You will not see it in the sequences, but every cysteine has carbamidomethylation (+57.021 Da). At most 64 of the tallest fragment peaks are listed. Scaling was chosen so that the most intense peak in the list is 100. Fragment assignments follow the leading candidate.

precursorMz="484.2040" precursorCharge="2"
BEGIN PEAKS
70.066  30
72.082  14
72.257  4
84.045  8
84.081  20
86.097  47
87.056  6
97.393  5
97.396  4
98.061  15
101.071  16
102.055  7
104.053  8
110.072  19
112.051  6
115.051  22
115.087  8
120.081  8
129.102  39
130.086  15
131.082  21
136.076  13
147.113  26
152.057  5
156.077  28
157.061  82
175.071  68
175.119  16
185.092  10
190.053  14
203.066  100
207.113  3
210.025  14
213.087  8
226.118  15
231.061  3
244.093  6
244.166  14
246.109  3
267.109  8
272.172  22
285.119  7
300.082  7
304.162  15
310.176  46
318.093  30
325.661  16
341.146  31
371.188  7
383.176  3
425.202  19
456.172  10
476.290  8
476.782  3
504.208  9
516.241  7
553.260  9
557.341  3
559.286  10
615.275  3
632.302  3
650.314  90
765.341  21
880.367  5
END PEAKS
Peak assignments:
mz,ion
147.113,y1+
310.176,y2+
425.202,y3+
553.260,y4+
650.314,y5+
325.661,y5++
765.341,y6+
383.176,y6++
880.367,y7+
203.066,b2+
318.093,b3+
129.102,y1-H2O+
130.086,y1-NH3+
632.302,y5-H2O+
300.082,b3-H2O+
175.071,a2+
185.092,internal DP-CO
213.087,internal DP
226.118,internal PQ
231.061,internal DD
244.093,internal QD
341.146,internal DPQ
456.172,internal DDPQ
504.208,internal PQDY
70.066,imm(P)
84.045,imm(Q-NH3)
84.081,imm(K-NH3)
101.071,imm(Q)
136.076,imm(Y)
Candidate peptides:
1. SDDPQDYK: 99%
Modified residues: none
Chemical formula: C40H58N10O18
Calculated mass: 966.3931 Da
Share of listed intensity explained: 59%
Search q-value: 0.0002
Protein: kynurenine--oxoglutarate transaminase (PLOB_00017077, A0ABN8R8C9)
Residues: 401-408
Species: Porites lobata
Neutral mass: 966.393 Da
Stretches of unproven order: none

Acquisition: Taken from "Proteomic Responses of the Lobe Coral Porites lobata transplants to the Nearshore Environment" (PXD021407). Species: Porites lobata. Conditions of this sample: material: coral fragment; extract: host S9 post-mitochondrial protein fraction, tryptic digest. Cleavage enzyme: trypsin. Acquired on Q Exactive with HCD.